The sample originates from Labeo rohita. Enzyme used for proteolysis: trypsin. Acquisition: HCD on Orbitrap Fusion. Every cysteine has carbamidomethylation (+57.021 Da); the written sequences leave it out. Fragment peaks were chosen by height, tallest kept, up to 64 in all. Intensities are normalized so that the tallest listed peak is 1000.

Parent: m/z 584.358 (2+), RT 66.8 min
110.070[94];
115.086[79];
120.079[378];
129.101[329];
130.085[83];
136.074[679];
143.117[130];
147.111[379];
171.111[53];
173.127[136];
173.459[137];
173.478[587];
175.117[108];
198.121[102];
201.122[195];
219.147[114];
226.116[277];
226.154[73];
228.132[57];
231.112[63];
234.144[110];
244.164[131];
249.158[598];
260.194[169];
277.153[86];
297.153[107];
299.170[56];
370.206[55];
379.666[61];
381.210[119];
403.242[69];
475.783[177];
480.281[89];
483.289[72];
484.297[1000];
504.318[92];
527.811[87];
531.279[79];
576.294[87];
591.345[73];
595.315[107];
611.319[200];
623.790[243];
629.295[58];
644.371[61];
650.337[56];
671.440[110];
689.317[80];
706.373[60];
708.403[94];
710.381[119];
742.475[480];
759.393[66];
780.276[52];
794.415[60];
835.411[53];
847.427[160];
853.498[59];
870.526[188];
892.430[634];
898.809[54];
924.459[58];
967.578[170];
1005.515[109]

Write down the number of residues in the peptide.
11 residues.

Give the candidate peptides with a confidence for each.
ISPQALNAIIK (firm)

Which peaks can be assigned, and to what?
m/z 129.10: y1-H2O
m/z 130.09: y1-NH3
m/z 147.11: y1
m/z 173.13: a2
m/z 201.12: b2
m/z 260.19: y2
m/z 297.15: internal PQA
m/z 299.17: internal ALN
m/z 370.21: internal ALNA
m/z 475.78: y9-NH3++
m/z 484.30: y9++
m/z 527.81: y10++
m/z 595.32: internal PQALNA
m/z 671.44: y6
m/z 742.48: y7
m/z 870.53: y8
m/z 967.58: y9

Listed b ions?
b2.

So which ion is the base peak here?
For m/z 484.297, the assignment is y9++: the last 9 residues (PQALNAIIK), charge 2+.

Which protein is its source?
Sorcin-like isoform X1 (ROHU_015517, A0A498NPI3), residues 164 to 174 (shared; other genes: 1).

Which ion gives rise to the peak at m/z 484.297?
Peak at m/z 484.297, assigned y9++: the last 9 residues (PQALNAIIK), charge 2+.